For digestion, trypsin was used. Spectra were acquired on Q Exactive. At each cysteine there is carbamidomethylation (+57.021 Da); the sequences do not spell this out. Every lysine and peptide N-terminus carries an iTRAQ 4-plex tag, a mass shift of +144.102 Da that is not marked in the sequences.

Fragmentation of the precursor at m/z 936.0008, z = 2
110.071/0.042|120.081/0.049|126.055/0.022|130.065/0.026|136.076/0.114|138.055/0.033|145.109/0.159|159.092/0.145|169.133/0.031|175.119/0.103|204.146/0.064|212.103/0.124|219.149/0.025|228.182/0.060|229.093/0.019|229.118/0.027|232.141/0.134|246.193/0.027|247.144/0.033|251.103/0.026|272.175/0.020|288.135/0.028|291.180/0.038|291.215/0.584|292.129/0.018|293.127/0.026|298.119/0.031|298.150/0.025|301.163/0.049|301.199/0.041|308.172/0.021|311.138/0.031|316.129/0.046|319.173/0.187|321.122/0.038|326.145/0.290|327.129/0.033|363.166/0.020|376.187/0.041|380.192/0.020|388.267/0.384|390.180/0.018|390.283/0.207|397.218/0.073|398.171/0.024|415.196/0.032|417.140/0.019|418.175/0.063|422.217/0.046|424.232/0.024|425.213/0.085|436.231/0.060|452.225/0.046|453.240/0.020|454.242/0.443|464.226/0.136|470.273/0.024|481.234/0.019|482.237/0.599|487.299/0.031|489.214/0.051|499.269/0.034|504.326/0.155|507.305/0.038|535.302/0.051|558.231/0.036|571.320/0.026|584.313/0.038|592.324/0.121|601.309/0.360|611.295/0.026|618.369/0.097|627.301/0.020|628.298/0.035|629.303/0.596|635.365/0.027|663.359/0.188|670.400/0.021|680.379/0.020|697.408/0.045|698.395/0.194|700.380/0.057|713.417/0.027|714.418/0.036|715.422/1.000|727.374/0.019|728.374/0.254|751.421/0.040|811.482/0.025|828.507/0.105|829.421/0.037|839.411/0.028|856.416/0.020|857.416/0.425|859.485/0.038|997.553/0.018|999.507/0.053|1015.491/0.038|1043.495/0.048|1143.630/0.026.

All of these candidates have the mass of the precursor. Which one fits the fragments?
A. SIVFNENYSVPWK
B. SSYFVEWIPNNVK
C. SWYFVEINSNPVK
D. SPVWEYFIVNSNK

The answer is B. For the b and y ions, the match counts are 2 for A, 14 for B, 4 for C and 2 for D.

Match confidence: firm
Annotation:
imm(F) 120.08
imm(Y) 136.08
cleaved tag 145.11
imm(W) 159.09
a1 204.15
internal-PN 212.10
internal-FV-CO 219.15
internal-NN 229.09
internal-VE 229.12
b1 232.14
internal-FV 247.14
internal-SY 251.10
internal-EW-CO 288.14
a2 291.18
y1 291.22
internal-EW-H2O 298.12
b2-H2O 301.16
internal-YF 311.14
internal-EW 316.13
b2 319.17
internal-PNN 326.15
internal-FVE 376.19
y2 390.28
internal-SYF 398.17
internal-VEW 415.20
internal-PNNV 425.21
a3 454.24
b3-H2O 464.23
b3 482.24
y3-NH3 487.30
y3 504.33
a4 601.31
b4-H2O 611.30
y4 618.37
b4 629.30
y5-NH3 698.40
a5 700.38
y5 715.42
b5 728.37
y6-NH3 811.48
y6 828.51
a6 829.42
b6-H2O 839.41
b6 857.42
y7-NH3 997.55
b7 1043.50
y8 1143.63